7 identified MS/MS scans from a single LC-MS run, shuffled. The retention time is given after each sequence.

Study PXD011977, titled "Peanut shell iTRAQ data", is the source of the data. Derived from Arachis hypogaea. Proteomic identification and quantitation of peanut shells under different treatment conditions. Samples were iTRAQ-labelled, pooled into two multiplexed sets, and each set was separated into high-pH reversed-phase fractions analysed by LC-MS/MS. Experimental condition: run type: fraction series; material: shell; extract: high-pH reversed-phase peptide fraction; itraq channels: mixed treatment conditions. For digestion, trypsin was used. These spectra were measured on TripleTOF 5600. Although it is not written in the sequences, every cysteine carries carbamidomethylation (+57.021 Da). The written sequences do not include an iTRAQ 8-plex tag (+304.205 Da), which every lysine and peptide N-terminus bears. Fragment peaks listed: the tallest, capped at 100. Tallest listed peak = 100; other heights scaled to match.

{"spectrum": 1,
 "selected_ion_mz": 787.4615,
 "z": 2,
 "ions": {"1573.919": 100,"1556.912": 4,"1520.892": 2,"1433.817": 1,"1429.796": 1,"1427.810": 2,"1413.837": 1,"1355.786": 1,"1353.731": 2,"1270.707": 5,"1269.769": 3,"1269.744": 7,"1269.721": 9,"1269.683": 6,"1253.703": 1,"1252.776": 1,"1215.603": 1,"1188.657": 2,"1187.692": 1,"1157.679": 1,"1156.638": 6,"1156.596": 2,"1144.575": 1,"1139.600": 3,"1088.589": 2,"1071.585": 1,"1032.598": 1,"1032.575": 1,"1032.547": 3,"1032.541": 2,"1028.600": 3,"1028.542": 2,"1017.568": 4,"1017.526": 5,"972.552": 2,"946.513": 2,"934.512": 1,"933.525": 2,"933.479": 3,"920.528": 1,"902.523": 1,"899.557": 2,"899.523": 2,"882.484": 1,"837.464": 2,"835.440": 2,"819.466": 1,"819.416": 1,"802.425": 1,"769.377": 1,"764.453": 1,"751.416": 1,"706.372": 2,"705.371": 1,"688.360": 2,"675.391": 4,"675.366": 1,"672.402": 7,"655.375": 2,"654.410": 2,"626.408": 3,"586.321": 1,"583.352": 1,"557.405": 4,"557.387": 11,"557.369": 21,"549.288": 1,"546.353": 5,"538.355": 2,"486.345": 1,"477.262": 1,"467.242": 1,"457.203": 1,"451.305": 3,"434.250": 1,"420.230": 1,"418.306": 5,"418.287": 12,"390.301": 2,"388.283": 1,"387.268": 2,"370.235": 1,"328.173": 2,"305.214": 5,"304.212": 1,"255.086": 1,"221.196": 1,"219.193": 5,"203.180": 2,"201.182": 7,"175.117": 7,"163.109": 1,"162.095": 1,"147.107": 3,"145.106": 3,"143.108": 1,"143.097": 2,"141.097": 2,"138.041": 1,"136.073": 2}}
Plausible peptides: {"LQELNN(deam)AVLVR": "99%"}
Interpreted peaks:
175.117,y1 +R
387.268,y3 +LV
486.345,y4 +V
557.369,y5 +A
672.402,y6 +N(deam)
899.523,y8 +LN
1156.638,y10 +QE
546.353,b2 +LQ
675.391,b3 +E
902.523,b5 +LN
1017.568,b6 +N(deam)
1088.589,b7 +A
655.375,y6-NH3
1139.600,y10-NH3
390.301,a1
1573.919,prec
305.214,whole tag
Retention time: 28.3 min

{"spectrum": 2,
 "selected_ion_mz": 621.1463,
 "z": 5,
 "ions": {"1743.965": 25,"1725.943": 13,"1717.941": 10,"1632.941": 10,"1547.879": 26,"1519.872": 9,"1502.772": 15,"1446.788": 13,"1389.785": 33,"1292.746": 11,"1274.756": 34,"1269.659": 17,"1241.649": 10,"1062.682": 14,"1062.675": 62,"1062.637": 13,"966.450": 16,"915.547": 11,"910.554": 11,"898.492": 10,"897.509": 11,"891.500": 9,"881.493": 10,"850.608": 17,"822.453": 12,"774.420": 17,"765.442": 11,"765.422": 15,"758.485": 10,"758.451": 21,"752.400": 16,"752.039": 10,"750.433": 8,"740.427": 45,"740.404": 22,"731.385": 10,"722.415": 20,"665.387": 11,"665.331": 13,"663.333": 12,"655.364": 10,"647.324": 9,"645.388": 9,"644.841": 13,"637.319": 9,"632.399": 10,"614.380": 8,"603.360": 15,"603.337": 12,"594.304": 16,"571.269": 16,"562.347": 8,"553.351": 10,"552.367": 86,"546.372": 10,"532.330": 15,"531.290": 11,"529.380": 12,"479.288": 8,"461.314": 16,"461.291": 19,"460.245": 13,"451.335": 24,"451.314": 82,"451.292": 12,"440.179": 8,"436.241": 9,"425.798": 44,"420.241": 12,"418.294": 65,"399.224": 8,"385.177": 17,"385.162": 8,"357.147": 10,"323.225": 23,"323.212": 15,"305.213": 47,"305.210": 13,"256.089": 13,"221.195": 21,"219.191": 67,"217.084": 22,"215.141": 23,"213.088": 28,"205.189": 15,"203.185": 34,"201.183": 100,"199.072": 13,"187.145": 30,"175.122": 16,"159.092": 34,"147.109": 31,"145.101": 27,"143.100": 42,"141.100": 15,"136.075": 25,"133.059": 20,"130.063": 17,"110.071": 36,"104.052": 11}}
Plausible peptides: {"IKPDPDN(deam)GTITITDTGIGMTK": "95%"}
Interpreted peaks:
451.314,y1 +K
552.367,y2 +T
740.427,y4 +GM
418.294,b1 +I
850.608,b2 +K
425.798,b2^2
1062.675,b4 +PD
1274.756,b6 +PD
1389.785,b7 +N(deam)
1446.788,b8 +G
1547.879,b9 +T
774.420,b9^2
881.493,b11^2 +IT
665.387,y3-H2O
722.415,y4-H2O
765.422,b9-H2O^2
822.453,b10-NH3^2
1743.965,b11-H2O
645.388,int(KPD)
104.052,imm(M)
305.213,whole tag
Retention time: 26.8 min

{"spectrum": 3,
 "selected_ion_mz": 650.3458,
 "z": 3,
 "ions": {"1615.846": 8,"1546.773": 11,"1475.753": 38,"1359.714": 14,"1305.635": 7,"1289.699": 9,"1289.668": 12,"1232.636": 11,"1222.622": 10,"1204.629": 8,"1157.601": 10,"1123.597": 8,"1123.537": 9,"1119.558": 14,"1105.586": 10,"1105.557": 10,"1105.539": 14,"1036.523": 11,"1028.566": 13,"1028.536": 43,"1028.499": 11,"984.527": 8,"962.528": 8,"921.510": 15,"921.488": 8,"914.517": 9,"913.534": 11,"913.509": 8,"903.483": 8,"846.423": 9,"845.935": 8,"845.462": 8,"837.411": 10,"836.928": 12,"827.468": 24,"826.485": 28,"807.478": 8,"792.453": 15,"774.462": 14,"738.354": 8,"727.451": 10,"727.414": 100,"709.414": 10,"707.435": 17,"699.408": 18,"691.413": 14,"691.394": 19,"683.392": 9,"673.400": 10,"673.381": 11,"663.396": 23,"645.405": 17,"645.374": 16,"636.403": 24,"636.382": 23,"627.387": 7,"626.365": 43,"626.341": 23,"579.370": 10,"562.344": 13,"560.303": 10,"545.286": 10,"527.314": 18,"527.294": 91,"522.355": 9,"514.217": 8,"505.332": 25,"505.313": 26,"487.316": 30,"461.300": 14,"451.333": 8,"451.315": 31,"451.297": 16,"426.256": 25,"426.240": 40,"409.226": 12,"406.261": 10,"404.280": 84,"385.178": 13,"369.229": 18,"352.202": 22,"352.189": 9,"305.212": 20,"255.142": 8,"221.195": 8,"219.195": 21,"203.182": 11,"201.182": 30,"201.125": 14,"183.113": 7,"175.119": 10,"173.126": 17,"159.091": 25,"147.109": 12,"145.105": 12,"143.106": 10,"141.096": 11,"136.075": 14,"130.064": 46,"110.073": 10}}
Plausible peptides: {"VTWTEN(deam)SVTVTGPPR": "99%"}
Interpreted peaks:
175.119,y1 +R
369.229,y3 +PP
426.240,y4 +G
527.294,y5 +T
626.365,y6 +V
727.414,y7 +T
826.485,y8 +V
913.509,y9 +S
1028.536,y10 +N(deam)
1157.601,y11 +E
404.280,b1 +V
505.332,b2 +T
691.413,b3 +W
792.453,b4 +T
921.488,b5 +E
1036.523,b6 +N(deam)
1123.537,b7 +S
1222.622,b8 +V
255.142,y2-NH3
352.202,y3-NH3
409.226,y4-NH3
487.316,b2-H2O
673.400,b3-H2O
903.483,b5-H2O
1105.539,b7-H2O
1204.629,b8-H2O
183.113,int(VT-H2O)
201.125,int(VT)
159.091,imm(W)
305.212,whole tag
914.517,y9 13C
Retention time: 22.5 min

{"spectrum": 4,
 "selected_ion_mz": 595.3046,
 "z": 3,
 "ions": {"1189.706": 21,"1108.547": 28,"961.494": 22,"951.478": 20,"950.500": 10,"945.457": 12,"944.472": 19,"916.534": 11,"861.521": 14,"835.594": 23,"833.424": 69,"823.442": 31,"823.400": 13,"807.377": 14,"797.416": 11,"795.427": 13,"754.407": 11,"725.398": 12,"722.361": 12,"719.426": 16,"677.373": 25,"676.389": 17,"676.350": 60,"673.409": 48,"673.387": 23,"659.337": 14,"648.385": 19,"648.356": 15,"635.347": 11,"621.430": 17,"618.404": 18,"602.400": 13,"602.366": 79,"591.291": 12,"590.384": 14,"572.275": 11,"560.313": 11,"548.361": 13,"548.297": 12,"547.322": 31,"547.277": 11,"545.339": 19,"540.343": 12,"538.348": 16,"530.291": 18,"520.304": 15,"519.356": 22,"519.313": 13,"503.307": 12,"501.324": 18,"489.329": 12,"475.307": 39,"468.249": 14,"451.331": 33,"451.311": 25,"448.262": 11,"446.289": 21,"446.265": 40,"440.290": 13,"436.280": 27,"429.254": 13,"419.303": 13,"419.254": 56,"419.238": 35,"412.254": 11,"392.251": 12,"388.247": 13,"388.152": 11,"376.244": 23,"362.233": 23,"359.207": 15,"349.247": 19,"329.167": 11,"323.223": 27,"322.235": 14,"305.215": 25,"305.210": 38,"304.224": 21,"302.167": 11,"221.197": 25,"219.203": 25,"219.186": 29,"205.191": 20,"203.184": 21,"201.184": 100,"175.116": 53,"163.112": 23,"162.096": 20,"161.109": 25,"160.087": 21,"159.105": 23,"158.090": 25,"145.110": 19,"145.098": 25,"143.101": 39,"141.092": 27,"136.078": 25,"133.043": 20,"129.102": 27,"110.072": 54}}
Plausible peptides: {"NQEFQCAGVALSR": "99%"}
Interpreted peaks:
175.116,y1 +R
446.265,y4 +ALS
545.339,y5 +V
602.366,y6 +G
673.409,y7 +A
833.424,y8 +C
961.494,y9 +Q
1108.547,y10 +F
419.254,b1 +N
547.322,b2 +Q
676.350,b3 +E
951.478,b5 +FQ
158.090,y1-NH3
429.254,y4-NH3
944.472,y9-NH3
530.291,b2-NH3
659.337,b3-NH3
519.313,a2
648.356,a3
133.043,imm(C(cam))
305.210,whole tag
Retention time: 17.5 min

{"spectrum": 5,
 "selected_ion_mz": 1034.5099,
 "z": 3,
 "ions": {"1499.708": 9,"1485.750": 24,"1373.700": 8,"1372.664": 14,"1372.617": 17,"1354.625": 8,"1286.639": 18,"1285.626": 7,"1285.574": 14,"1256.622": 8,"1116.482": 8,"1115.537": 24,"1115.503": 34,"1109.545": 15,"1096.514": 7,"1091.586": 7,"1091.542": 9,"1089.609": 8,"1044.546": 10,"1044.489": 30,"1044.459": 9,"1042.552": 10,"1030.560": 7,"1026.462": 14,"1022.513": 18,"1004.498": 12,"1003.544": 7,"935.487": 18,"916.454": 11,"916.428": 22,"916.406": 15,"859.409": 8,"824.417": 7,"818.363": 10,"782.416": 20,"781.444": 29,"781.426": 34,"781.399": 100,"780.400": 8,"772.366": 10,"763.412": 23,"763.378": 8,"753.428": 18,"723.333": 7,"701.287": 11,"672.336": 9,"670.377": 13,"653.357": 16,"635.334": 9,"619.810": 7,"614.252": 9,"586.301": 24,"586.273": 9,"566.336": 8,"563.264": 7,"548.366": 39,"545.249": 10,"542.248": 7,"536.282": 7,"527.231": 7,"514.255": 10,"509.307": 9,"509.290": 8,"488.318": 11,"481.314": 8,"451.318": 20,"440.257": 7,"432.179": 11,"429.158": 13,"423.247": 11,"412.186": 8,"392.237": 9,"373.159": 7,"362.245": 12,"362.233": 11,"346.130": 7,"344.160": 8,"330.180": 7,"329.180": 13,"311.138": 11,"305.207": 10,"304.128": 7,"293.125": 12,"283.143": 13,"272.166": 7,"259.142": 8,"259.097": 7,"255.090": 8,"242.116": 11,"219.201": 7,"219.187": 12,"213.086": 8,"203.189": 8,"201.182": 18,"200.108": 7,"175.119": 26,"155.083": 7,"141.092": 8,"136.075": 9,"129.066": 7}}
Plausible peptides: {"GFGSQPGSSFSSSVISGLAQGSGEYFTR": "99%"}
Interpreted peaks:
175.119,y1 +R
586.301,y4 +YFT
772.366,y6 +GE
859.409,y7 +S
916.406,y8 +G
1044.489,y9 +Q
1115.503,y10 +A
1285.626,y12 +GL
1372.664,y13 +S
1485.750,y14 +I
362.233,b1 +G
509.307,b2 +F
653.357,b4 +GS
781.426,b5 +Q
935.487,b7 +PG
1022.513,b8 +S
1109.545,b9 +S
1256.622,b10 +F
259.142,y2-NH3
1026.462,y9-H2O
1354.625,y13-H2O
635.334,b4-H2O
763.412,b5-H2O
1004.498,b8-H2O
1091.542,b9-H2O
1499.708,b13-H2O
481.314,a2
242.116,int(PGS)
283.143,int(QPG)
329.180,int(SGLA)
344.160,int(AQGS)
412.186,int(YFT)
136.075,imm(Y)
Retention time: 48.4 min

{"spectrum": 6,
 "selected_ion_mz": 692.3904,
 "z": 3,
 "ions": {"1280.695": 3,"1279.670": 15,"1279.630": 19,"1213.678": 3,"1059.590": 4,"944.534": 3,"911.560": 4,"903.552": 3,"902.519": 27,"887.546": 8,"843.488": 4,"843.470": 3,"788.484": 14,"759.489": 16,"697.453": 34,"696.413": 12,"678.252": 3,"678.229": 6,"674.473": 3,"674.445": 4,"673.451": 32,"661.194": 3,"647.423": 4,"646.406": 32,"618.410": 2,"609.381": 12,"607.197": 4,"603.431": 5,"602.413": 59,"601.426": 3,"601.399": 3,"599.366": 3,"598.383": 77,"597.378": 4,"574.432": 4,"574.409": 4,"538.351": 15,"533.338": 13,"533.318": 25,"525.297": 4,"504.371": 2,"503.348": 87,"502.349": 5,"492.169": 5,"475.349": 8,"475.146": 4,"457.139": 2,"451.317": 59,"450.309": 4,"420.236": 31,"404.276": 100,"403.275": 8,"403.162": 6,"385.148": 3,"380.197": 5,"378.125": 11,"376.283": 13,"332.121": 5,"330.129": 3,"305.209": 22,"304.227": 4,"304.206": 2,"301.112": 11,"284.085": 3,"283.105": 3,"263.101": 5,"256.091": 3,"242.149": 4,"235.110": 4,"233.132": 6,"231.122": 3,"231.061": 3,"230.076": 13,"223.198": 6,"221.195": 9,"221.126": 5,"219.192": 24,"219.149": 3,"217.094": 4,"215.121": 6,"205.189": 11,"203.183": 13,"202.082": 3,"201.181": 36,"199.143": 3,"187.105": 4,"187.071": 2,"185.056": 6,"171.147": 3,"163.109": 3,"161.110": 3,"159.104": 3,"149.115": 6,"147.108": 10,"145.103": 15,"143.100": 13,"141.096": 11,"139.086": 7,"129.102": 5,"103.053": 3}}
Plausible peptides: {"VVVAN(deam)NFDDVVFK": "95%"}
Interpreted peaks:
451.317,y1 +K
598.383,y2 +F
697.453,y3 +V
911.560,y5 +DV
404.276,b1 +V
503.348,b2 +V
602.413,b3 +V
673.451,b4 +A
788.484,b5 +N(deam)
902.519,b6 +N
1279.630,b9 +FDD
376.283,a1
475.349,a2
574.409,a3
171.147,int(VV-CO)
187.071,int(AN(deam))
199.143,int(VV)
202.082,int(N(deam)N-CO)
230.076,int(N(deam)N)
231.061,int(DD)
263.101,int(FD)
301.112,int(AN(deam)N)
330.129,int(DDV)
378.125,int(FDD)
492.169,int(N(deam)NFD)
305.209,whole tag
Retention time: 34.3 min

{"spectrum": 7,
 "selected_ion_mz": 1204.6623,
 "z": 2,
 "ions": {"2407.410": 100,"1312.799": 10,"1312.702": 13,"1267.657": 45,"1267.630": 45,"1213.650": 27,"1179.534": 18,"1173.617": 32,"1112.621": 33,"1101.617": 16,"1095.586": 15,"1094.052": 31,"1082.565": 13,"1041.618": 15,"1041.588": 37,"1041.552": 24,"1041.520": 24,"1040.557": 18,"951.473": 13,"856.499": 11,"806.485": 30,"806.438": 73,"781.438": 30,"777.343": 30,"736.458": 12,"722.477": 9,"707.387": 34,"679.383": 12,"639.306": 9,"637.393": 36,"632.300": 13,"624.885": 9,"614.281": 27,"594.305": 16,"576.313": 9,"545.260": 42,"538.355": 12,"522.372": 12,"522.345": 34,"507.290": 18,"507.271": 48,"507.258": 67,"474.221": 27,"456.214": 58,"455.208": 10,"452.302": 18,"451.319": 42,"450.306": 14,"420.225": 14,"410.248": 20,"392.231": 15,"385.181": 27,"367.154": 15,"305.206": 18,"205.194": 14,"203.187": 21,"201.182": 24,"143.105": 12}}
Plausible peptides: {"SN(deam)SLVPYQLHEVVDAK": "98%"}
Interpreted peaks:
451.319,y1 +K
637.393,y3 +DA
736.458,y4 +V
1101.617,y7 +HEV
507.271,b2 +SN(deam)
594.305,b3 +S
707.387,b4 +L
Retention time: 28.4 min